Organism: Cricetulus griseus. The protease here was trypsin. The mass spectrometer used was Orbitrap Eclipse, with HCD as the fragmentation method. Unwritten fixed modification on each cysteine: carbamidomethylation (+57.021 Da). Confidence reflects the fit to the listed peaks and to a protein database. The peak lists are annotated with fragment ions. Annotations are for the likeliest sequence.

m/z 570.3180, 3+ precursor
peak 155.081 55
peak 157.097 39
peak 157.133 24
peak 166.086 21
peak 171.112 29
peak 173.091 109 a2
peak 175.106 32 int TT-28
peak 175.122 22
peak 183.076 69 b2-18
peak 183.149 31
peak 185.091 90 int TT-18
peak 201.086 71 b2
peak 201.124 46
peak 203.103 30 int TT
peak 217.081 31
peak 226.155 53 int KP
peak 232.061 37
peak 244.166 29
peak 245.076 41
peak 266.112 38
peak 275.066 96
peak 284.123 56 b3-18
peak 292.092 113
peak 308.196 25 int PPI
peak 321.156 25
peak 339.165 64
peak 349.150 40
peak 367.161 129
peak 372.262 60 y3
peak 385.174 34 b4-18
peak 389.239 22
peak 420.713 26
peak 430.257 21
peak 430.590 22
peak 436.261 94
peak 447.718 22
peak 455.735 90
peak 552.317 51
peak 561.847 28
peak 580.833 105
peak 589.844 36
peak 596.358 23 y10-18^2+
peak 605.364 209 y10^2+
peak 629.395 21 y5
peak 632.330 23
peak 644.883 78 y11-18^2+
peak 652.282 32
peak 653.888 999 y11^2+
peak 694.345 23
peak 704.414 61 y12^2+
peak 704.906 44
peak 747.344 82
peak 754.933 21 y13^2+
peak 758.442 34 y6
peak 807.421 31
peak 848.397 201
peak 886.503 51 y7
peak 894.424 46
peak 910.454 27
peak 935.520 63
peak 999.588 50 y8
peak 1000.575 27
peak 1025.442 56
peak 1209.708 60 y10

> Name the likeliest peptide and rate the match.
EATTPPIIQEEKPKK (very strong, 98%)